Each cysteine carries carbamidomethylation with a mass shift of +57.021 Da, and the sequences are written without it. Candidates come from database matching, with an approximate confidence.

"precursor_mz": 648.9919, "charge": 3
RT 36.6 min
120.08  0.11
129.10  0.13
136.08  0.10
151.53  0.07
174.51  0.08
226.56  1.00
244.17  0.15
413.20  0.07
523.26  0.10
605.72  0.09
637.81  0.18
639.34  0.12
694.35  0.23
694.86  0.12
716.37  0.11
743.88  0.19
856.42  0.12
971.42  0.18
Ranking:
1. EDTIVLNGDGSKDAIQNR | 60%
Peaks accounted for:
- y6, 716.37
- y12^2, 637.81
- y13^2, 694.35
- y14^2, 743.88

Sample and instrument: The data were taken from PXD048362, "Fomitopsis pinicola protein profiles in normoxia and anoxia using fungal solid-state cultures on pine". Species: Fomitopsis pinicola. Proteins were subjected to digestion with trypsin. Source instrument: Orbitrap Exploris 480.